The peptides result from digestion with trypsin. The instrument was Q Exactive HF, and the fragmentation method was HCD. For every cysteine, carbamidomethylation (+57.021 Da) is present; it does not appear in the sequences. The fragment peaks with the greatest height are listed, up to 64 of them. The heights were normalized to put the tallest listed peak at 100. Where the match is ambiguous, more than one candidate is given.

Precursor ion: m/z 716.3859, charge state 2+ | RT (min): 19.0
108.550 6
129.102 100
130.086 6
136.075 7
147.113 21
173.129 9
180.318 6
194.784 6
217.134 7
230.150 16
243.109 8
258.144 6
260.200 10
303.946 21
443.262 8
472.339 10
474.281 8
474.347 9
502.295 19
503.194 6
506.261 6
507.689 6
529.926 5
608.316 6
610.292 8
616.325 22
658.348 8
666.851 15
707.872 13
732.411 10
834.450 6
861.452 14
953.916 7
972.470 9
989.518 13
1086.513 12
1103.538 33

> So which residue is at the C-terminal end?
K = lysine.

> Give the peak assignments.
147.113	y1+ +K
260.200	y2+ +I
502.295	y4+ +NQ
732.411	y6+ +MV
861.452	y7+ +E
989.518	y8+ +Q
1103.538	y9+ +N
616.325	y10++ +K
666.851	y11++ +T
443.262	b4+
129.102	y1-H2O+
130.086	y1-NH3+
972.470	y8-NH3+
1086.513	y9-NH3+
658.348	y11-NH3++
173.129	a2+
707.872	parent-NH3++
230.150	internal TK
243.109	internal NQ
503.194	internal NQEM

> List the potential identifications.
VTKNQEMVNQIK 99%

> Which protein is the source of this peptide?
Nebulin (Neb, A0A571BF58), residues 5101 to 5112.

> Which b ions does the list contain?
b4.

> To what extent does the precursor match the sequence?
The m/z calculates to 716.3849, so the error is +1.5 ppm.

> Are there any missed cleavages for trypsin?
1 (after K3).